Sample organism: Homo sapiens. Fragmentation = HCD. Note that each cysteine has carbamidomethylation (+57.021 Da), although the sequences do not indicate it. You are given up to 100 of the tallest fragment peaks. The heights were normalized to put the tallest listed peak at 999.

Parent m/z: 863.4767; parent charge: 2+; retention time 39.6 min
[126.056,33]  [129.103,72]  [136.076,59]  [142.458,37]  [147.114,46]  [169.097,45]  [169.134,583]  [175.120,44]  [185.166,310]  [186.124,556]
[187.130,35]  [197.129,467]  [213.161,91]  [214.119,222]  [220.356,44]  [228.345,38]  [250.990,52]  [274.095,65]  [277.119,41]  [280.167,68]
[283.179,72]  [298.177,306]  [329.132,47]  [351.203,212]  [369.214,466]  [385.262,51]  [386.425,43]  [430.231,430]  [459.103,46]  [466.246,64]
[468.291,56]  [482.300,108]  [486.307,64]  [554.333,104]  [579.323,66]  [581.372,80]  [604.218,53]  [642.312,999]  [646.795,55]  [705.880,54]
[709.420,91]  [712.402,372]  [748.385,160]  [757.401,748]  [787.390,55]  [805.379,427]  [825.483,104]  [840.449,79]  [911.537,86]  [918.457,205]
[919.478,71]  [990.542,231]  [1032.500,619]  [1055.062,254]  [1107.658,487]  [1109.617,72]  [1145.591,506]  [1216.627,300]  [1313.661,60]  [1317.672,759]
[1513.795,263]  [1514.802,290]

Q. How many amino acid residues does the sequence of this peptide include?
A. Residues: 16.

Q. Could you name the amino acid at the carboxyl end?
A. Lysine, K.

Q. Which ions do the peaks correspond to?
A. 147.11 is y1, 430.23 is y4, 642.31 is y6, 805.38 is y7, 918.46 is y8, 1032.50 is y9, 1145.59 is y10, 1216.63 is y11, 1317.67 is y12, 1513.80 is y14, 757.40 is y14++, 213.16 is b2, 581.37 is b6, 129.10 is y1-H2O, 748.39 is y14-H2O++, 185.17 is a2, 169.13 is internal PV-CO, 197.13 is internal PV, 280.17 is internal PVT-H2O, 298.18 is internal PVT, 369.21 is internal PVTA, 482.30 is internal PVTAI, 136.08 is Y immonium, 1514.80 is y14 isotope

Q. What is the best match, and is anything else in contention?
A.
1) VIPVTAINLYPDGPEK: 99%

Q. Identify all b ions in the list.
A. b2 and b6.